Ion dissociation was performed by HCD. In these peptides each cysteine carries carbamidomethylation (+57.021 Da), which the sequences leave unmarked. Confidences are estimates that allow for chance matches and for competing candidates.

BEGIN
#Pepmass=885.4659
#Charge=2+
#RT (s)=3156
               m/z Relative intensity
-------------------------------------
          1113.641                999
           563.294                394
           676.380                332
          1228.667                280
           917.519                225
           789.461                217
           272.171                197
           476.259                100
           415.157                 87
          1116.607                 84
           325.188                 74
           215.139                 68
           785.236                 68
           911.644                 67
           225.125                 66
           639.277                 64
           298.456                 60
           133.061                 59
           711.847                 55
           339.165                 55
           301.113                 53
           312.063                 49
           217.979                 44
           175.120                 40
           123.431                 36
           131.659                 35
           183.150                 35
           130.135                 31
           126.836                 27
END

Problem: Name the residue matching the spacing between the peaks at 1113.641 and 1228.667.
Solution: Peak-to-peak difference 115.026; matches aspartate (D), residue mass 115.027.

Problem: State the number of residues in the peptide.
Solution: Residue count: 17.

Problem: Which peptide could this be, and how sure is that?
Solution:
1. ELGGGQDPVQLLSGFPR (firm)

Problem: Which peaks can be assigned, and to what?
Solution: 175.120 y1 | 215.139 a2 | 225.125 b2-18 | 272.171 y2 | 301.113 int GQD | 325.188 int PVQ | 339.165 b4-18 | 476.259 y4 | 563.294 y5 | 639.277 b7-18 | 676.380 y6 | 789.461 y7 | 917.519 y8 | 1113.641 y10 | 1228.667 y11

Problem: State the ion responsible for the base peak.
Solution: m/z 1113.641 is identified as y10, representing the last 10 residues (PVQLLSGFPR), charge 1+.